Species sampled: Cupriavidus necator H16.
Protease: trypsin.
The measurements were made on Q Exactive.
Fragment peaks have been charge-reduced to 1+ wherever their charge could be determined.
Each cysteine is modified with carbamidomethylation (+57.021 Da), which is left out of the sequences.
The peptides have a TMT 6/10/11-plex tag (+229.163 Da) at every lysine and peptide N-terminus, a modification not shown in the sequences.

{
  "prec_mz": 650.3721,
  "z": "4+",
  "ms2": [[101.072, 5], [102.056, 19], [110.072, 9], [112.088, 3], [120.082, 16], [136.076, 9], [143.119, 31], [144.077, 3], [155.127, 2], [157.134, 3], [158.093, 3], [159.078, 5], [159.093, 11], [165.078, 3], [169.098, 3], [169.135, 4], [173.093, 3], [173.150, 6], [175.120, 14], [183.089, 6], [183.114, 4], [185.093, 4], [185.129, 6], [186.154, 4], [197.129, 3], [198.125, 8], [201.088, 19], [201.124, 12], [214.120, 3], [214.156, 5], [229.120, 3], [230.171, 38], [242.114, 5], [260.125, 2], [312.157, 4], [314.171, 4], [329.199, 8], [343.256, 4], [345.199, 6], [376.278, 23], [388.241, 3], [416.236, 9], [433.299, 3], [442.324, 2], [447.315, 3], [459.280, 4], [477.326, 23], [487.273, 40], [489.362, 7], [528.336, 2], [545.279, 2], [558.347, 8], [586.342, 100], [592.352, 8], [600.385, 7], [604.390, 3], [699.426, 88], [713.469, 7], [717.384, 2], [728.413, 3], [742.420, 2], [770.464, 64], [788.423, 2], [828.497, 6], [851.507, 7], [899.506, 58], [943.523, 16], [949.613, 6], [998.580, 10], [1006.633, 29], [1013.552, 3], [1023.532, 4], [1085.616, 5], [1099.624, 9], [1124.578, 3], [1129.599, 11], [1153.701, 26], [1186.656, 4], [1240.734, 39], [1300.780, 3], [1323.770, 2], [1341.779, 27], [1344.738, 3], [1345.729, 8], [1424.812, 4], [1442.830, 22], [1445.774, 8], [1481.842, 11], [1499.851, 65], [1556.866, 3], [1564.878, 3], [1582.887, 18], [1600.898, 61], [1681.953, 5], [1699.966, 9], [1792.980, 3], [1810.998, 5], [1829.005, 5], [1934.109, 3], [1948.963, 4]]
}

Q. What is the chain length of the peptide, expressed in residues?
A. Length: 19 residues.

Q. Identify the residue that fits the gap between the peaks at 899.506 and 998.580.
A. Between the peaks lies a gap of 99.074, matching valine (V), for which the residue mass is 99.068.

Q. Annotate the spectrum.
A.
- b_4, 586.342
- b_5, 699.426
- y_10, 1499.851
- b_6, 770.464
- y_11, 1600.898
- b_7, 899.506
- b_3, 487.273
- y_7, 1240.734
- tag ion, 230.171
- y_5, 1006.633
- y_8, 1341.779
- y_6, 1153.701
- y_1, 376.278
- y_2, 477.326
- y_9, 1442.830
- int AE, 201.088
- imm(E), 102.056
- y_11-H2O, 1582.887
- imm(F), 120.082
- int VT, 201.124
- y_10-H2O, 1481.842
- b_8, 998.580
- y_12, 1699.966
- b_9, 1099.624
- b_2, 416.236
- b_13, 1445.774
- y_3, 592.352
- a_4, 558.347
- b_1, 345.199
- int LA, 185.129
- y_4, 949.613
- y_13, 1829.005
- y_12-H2O, 1681.953
- int TG, 159.078
- int TGT-H2O, 242.114
- y_13-H2O, 1810.998
- int VT-H2O, 183.114
- y_9-H2O, 1424.812
- int LAE, 314.171
- a_3, 459.280
- int AE-CO, 173.093
- a_2, 388.241
- int LA-CO, 157.134
- y_17(3+), 728.413
- int EV, 229.120
- int TGT, 260.125
- y_8-H2O, 1323.770

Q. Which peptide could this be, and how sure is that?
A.
1. DAAVLAEVTGTTSFGKDTK (very strong)

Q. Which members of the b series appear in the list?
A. b1, b2, b3, b4, b5, b6, b7, b8, b9 and b13.